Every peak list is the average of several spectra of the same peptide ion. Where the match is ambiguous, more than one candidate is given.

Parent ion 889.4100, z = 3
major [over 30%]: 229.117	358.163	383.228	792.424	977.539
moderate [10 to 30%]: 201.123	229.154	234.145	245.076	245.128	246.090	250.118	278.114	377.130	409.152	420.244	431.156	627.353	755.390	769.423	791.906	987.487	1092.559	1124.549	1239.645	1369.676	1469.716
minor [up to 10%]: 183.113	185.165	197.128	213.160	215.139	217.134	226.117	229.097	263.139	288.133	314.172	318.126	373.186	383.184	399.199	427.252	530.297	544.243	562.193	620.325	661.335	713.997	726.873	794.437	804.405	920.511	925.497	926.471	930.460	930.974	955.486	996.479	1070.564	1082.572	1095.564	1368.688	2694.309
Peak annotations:
ion	m/z
LT-H2O internal	197.128
a2	201.123
LT internal	215.139
PF-CO internal	217.134
b2	229.117
y2	234.145
DE internal	245.076
PF internal	245.128
WM internal	318.126
b3	358.163
PFQ internal	373.186
y4	420.244
DEW internal	431.156
y5-H2O	530.297
b4	544.243
DEWM internal	562.193
y11^2	620.325
y13-NH3^2	726.873
y14^2	791.906
y7	792.424
y8	920.511
y16^2	930.974
y9	977.539
y17-H2O^2	987.487
y17^2	996.479
y10	1092.559
y11	1239.645
y12	1368.688
y12+i	1369.676
y13	1469.716
Proposed peptides:
- IDEWMMN(+0.98)YLTEFDGKPFQSVSK (very strong)
PTMs: deamidation on N7
Elemental formula: C121H176N26O38S2
Share of listed intensity explained: 54%
Bonds covered: 15 of 21
Protein: Chaperone protein HtpG (htpG, P0A6Z3)
Protein positions: 464-485
Species: Escherichia coli
Order not fixed by the main ion series: I1-D2, N7-Y8, P16-Q18, S19-V20, S21-K22

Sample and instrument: The sample analysed here came from Escherichia coli. Acquired with HCD fragmentation.